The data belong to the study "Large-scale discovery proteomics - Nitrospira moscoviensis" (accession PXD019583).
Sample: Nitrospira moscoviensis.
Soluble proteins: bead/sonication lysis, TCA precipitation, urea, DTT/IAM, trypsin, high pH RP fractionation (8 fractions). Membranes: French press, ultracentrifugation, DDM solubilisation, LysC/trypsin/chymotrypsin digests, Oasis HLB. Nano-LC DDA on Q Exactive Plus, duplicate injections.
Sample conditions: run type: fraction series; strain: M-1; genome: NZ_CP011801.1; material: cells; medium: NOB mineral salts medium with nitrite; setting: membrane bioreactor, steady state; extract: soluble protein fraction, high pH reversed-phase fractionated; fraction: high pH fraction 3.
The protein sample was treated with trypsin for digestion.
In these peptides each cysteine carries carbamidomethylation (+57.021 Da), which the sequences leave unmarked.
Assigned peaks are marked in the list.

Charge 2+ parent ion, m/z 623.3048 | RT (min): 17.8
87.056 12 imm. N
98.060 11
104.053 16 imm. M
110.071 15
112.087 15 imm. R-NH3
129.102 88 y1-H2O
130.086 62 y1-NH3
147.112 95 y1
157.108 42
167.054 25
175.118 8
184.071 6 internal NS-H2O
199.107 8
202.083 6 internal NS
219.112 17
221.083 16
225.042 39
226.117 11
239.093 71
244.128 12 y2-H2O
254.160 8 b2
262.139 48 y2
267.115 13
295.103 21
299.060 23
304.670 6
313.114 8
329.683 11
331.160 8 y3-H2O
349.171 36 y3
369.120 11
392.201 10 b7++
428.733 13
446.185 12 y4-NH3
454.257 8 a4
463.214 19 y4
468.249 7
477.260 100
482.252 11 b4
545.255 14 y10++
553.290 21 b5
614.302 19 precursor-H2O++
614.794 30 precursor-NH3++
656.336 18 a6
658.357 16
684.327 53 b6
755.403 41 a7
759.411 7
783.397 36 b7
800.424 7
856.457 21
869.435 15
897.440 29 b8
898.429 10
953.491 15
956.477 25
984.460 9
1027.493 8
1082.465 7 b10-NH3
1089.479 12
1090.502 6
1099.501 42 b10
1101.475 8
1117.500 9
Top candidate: RPPMAMVNSDK
Confidence: 99%
PTMs: none | Bond coverage: 9 of 10 | Protein: Isocitrate dehydrogenase [NADP] (idh, A0A0K2G8E9) | Protein's organism: Nitrospira moscoviensis